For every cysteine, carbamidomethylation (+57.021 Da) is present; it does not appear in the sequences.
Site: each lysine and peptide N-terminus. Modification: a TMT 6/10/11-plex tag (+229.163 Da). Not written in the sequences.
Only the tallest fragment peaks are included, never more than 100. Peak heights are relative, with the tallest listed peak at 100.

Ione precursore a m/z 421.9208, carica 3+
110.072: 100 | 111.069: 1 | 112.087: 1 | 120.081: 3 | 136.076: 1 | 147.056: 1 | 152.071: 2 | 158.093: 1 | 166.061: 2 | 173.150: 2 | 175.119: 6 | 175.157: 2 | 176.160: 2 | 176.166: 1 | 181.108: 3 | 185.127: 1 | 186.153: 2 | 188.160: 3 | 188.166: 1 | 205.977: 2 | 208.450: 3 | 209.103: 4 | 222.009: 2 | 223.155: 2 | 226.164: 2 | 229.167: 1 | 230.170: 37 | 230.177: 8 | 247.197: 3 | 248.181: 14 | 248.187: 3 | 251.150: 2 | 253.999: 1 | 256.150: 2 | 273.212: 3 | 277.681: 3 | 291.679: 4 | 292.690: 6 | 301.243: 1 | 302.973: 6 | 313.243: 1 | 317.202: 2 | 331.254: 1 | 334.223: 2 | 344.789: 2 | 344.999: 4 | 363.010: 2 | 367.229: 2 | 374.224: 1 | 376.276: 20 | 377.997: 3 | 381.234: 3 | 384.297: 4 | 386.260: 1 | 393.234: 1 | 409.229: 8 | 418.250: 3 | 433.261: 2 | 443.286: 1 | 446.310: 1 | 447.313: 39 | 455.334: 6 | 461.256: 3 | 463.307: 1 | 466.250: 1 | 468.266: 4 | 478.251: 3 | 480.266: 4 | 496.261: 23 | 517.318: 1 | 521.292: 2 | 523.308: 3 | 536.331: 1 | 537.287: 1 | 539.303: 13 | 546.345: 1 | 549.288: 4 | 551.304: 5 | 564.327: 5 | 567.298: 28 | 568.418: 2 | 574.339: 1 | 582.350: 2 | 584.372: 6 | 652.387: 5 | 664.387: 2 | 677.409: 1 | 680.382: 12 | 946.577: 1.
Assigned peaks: y1+ +K = 376.276; y2+ +A = 447.313; y3+ +H = 584.372; y3++ = 292.690; y6++ +YSS = 461.256; b4+ = 680.382; a4+ = 652.387; imm H = 110.072; imm Y = 136.076; whole tag = 230.170
Peptide matches:
1. IYSSHAK, 0.80
Precursor neutral mass: 1262.741 Da

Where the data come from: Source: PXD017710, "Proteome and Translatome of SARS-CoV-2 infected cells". The origin of the sample is Homo sapiens. Conditions of this sample: run type: fraction series; material: cells; fraction: 8. For digestion, trypsin was used. The peptide ions were fragmented by HCD; the mass spectrometer was Q Exactive HF.